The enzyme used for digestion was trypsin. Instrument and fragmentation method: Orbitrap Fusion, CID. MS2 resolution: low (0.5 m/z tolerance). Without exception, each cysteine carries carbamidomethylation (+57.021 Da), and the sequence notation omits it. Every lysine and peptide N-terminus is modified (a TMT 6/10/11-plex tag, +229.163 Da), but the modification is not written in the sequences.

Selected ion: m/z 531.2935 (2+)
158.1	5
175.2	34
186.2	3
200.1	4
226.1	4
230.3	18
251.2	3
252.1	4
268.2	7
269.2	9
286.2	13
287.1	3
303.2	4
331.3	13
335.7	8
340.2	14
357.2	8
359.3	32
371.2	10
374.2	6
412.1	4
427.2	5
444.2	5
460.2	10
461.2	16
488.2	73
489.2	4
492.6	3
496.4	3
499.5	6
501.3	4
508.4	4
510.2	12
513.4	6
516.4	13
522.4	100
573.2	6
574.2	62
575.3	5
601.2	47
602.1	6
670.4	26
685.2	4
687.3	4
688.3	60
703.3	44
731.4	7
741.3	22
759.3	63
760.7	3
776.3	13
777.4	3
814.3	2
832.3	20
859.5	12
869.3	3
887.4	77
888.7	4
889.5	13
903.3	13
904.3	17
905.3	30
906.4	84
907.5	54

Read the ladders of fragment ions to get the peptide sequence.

With m/z 531.2935 and charge 2+, the precursor has a neutral mass of 1060.572 Da.

y ladder as read from the C-terminus, with water plus a proton (19.018) as the base:
y1 175.2: +156.2 = R
y2 303.2: +128.0 = Q
y3 374.2: +71.0 = A
y4 461.2: +87.0 = S
y5 574.2: +113.0 = L/I
y6 703.3: +129.1 = E
MH+ exceeds the last y ion by 358.3, corresponding to E with the terminal +229.16

b ions read from the N-terminal end; the starting point is a proton (1.007):
b1 359.3: +358.3 = E with the terminal +229.16
b2 488.2: +128.9 = E
b3 601.2: +113.0 = L/I
b4 688.3: +87.1 = S
b5 759.3: +71.0 = A
b6 887.4: +128.1 = Q
Between the last b ion and the whole peptide (MH+ - H2O): 156.2 = R

Matched peptide: EEISAQR. Calculated mass: 1060.572 Da. These steps cannot tell L from I.

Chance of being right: 0.99
Explained peaks: y1 at 175.2, y2 at 303.2, y3 at 374.2, y4 at 461.2, y5 at 574.2, y6 at 703.3, b1 at 359.3, b2 at 488.2, b3 at 601.2, b4 at 688.3, b5 at 759.3, b6 at 887.4, y1-NH3 at 158.1, y2-NH3 at 286.2, y3-NH3 at 357.2, y4-NH3 at 444.2, y6-H2O at 685.2, b4-H2O at 670.4, b5-H2O at 741.3, b6-H2O at 869.3, a1 at 331.3, a2 at 460.2, a3 at 573.2, a5 at 731.4, a6 at 859.5, p-H2O++ at 522.4, b2 isotope at 489.2, y5 isotope at 575.3, b3 isotope at 602.1